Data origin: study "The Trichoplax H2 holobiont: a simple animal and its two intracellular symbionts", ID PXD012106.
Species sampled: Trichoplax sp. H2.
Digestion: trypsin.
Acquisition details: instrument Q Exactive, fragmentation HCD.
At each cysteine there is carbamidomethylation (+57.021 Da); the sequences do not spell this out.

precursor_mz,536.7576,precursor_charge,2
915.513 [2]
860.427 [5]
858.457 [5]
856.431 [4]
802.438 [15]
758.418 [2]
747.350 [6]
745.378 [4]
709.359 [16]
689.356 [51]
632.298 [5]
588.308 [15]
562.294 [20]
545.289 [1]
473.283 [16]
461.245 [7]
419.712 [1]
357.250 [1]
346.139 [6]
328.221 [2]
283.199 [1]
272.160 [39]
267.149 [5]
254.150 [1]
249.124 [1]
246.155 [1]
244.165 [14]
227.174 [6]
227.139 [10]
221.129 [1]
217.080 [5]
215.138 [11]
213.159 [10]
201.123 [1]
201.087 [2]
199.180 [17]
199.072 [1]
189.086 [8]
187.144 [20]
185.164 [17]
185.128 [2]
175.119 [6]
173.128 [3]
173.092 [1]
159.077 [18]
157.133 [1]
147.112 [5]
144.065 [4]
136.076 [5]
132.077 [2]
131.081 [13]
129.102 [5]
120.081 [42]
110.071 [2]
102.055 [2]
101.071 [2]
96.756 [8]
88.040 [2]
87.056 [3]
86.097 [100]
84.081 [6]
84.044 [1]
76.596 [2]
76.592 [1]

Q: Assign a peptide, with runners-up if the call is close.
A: DTFFTSAQR (prob. 99%)

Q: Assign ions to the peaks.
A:
m/z 175.119: y1
m/z 461.245: y4
m/z 562.294: y5
m/z 709.359: y6
m/z 856.431: y7
m/z 217.080: b2
m/z 419.712: y7-H2O 2+
m/z 199.072: b2-H2O
m/z 346.139: b3-H2O
m/z 88.040: a1
m/z 189.086: a2
m/z 84.044: imm(Q-NH3)
m/z 101.071: imm(Q)
m/z 120.081: imm(F)

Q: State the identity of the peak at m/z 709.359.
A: Ion: y6. m/z: 709.359. Corresponds to the last 6 residues (FTSAQR), charge 1+.

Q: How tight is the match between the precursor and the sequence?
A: Since the calculated m/z is 536.7565, the error works out to +2.0 ppm.